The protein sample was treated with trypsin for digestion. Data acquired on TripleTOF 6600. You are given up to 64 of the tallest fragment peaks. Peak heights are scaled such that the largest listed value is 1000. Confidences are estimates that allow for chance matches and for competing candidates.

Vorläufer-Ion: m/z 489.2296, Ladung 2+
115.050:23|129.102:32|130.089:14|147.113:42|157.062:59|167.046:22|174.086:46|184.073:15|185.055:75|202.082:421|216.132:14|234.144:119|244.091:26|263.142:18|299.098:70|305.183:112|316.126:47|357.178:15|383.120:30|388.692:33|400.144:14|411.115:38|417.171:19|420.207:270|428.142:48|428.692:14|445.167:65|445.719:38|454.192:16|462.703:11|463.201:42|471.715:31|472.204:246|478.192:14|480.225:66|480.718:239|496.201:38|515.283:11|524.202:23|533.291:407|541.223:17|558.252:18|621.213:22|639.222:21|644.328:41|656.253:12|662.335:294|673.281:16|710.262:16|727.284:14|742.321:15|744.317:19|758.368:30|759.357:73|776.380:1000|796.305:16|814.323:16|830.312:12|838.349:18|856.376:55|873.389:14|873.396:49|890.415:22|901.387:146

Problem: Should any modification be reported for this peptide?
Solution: No, none.

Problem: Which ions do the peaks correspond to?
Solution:
| m/z | ion |
|---|---|
| 147.113 | y1 |
| 234.144 | y2 |
| 305.183 | y3 |
| 420.207 | y4 |
| 533.291 | y5 |
| 662.335 | y6 |
| 776.380 | y7 |
| 388.692 | y7 2+ |
| 890.415 | y8 |
| 445.719 | y8 2+ |
| 202.082 | b2 |
| 316.126 | b3 |
| 445.167 | b4 |
| 558.252 | b5 |
| 673.281 | b6 |
| 744.317 | b7 |
| 129.102 | y1-H2O |
| 216.132 | y2-H2O |
| 515.283 | y5-H2O |
| 644.328 | y6-H2O |
| 758.368 | y7-H2O |
| 759.357 | y7-NH3 |
| 873.396 | y8-NH3 |
| 184.073 | b2-H2O |
| 185.055 | b2-NH3 |
| 299.098 | b3-NH3 |
| 428.142 | b4-NH3 |
| 541.223 | b5-NH3 |
| 656.253 | b6-NH3 |
| 727.284 | b7-NH3 |
| 814.323 | b8-NH3 |
| 174.086 | a2 |
| 417.171 | a4 |
| 480.225 | precursor-H2O 2+ |
| 480.718 | precursor-NH3 2+ |
| 244.091 | int. NE |
| 357.178 | int. NEL |
| 472.204 | int. NELD |

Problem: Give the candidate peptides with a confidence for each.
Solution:
1) SNNELDASK | 99%

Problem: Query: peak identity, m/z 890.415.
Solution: The m/z 890.415 peak is y8, meaning the last 8 residues (NNELDASK), charge 1+.

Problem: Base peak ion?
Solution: The signal at m/z 776.380 is annotated y7: the last 7 residues (NELDASK), charge 1+.

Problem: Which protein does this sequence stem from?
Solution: Bifunctional dTDP-4-dehydrorhamnose 3,5-epimerase/dTDP-4-dehydrorhamnose reductase (CEY00_Acc19963, A0A2R6Q895), residues 263 to 271 (other genes whose proteins hold it: 1).